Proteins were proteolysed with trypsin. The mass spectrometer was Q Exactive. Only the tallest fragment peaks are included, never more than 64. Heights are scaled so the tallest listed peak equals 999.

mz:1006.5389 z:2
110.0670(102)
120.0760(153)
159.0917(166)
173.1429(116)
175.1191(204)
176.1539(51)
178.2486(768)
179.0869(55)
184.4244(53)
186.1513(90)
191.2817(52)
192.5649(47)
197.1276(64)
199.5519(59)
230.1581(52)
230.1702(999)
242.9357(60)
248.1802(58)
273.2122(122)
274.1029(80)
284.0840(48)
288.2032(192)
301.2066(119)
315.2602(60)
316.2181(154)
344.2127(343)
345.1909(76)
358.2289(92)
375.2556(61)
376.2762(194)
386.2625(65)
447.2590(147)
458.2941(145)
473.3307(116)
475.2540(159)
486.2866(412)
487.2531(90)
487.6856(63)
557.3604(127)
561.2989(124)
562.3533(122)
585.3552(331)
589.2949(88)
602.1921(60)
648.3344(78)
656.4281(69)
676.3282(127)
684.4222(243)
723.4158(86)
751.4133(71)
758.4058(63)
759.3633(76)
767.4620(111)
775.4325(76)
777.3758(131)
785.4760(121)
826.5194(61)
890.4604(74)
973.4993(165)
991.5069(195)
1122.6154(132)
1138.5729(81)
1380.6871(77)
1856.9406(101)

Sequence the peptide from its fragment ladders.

Precursor: m/z 1006.5389; charge: 2+; neutral mass: 2011.063 Da.

y ladder, starting at 19.018 for water plus a proton, read from the C-terminus:
y1 175.1191: +156.1013 = R
y2 288.2032: +113.0841 = L/I
y? 561.2989: +273.0957 = a gap (could be C(+57.02) + L/I, or S + W, in either order)
y? 775.4325: +214.1336 = a gap (could be L/I + T, in either order)
y? 1122.6154: +347.1829 = a stretch of undetermined residues
Going from the last y ion to the whole peptide (MH+): 889.46 = a stretch of undetermined residues

Reading from the N-terminal end, the b series starts at a proton (1.007):
b1 344.2127: +343.2054 = N with the terminal +229.16
b2 475.2540: +131.0413 = M
b3 589.2949: +114.0409 = N
b4 676.3282: +87.0333 = S
b5 777.3758: +101.0476 = T
b6 890.4604: +113.0846 = L/I
b7 991.5069: +101.0465 = T
b8 1138.5729: +147.0660 = F

Across the two ladders, b 1138.5729 to the complement of y 775.4325: 99.07 = V

Sequence with mass gaps: (+229.16)-NMNSTLTFV[gap 214.1336][gap 273.0957]LR. Mass does not tell L from I, so L stands for either.

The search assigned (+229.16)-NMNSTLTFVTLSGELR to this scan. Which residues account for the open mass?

Gap 214.1336 -> TL (214.132)
Gap 273.0957 -> SGE (273.096)
Its calculated mass is 2011.061 Da, and the precursor gives 2011.063.

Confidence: almost certain, 99%
Fragment matches: 175.1191 -> y1; 230.1702 -> tag ion; 274.1029 -> internal-SGE; 288.2032 -> y2; 316.2181 -> a1; 344.2127 -> b1; 447.2590 -> a2; 475.2540 -> b2; 561.2989 -> y5; 589.2949 -> b3; 648.3344 -> a4; 676.3282 -> b4; 758.4058 -> y7-NH3; 759.3633 -> b5-H2O; 775.4325 -> y7; 777.3758 -> b5; 890.4604 -> b6; 973.4993 -> b7-H2O; 991.5069 -> b7; 1122.6154 -> y10; 1138.5729 -> b8